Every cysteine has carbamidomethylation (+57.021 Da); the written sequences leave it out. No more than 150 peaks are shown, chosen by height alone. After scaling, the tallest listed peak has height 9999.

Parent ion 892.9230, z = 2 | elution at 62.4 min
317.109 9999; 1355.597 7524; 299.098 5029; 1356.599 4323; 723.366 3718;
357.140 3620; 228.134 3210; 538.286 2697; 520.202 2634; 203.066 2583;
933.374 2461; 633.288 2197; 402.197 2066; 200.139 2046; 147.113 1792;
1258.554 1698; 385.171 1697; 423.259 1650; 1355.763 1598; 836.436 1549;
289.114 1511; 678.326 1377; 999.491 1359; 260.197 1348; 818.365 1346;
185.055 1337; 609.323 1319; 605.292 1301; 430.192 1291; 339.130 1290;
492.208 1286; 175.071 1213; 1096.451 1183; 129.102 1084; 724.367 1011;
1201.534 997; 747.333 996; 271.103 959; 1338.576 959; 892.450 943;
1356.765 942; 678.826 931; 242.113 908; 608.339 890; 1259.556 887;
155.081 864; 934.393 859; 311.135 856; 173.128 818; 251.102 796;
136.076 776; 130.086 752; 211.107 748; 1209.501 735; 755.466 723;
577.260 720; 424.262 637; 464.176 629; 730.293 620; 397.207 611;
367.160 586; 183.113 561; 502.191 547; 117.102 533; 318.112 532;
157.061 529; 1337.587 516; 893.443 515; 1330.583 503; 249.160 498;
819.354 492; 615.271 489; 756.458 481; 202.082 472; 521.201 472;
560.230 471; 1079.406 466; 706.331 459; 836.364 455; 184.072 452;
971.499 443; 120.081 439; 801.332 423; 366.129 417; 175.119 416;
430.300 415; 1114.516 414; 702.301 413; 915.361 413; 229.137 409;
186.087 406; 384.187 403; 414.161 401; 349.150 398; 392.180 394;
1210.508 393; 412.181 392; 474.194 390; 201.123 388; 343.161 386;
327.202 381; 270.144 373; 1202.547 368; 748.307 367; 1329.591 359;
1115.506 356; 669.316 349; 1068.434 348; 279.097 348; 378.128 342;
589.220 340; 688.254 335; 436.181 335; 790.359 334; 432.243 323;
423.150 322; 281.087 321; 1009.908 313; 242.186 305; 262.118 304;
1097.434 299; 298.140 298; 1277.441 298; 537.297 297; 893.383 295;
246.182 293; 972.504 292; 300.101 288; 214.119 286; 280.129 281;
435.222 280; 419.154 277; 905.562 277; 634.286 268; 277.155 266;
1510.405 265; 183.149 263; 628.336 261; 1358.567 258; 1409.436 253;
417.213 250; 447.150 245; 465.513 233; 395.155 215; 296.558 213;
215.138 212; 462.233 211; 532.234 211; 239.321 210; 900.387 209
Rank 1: DSNIPGSDYINAN(deam)YIK (confidence 99%)
Precursor mass error: +2.8 ppm | Explained intensity: 42% | Cleavages seen: 9 of 15 | Order taken from the database: D1-S2, P5-I10
Peak identities: {"129.102": "y1-18", "130.086": "y1-17", "136.076": "imm(Y)", "147.113": "y1", "175.071": "a2", "185.055": "b2-18", "203.066": "b2", "242.113": "PGS internal", "242.186": "y2-18", "260.197": "y2", "289.114": "a3", "299.098": "b3-18", "300.101": "b3-18+i", "317.109": "b3", "318.112": "b3+i", "357.140": "PGSD internal", "366.129": "SDY internal", "392.180": "DYI internal", "402.197": "a4", "412.181": "b4-18", "423.150": "GSDY internal", "423.259": "y3", "424.262": "y3+i", "430.192": "b4", "462.233": "YINA internal", "464.176": "NAN(deam)Y internal", "520.202": "PGSDY internal", "521.201": "PGSDY internal+i", "538.286": "y4", "609.323": "y5", "633.288": "PGSDYI internal", "634.286": "PGSDYI internal+i", "669.316": "y12-18^2", "678.326": "y12^2", "678.826": "y12^2+i", "723.366": "y6", "724.367": "y6+i"}

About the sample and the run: The sample material stems from Homo sapiens. Enzymatic digestion was performed using trypsin. MS/MS fragmentation: HCD.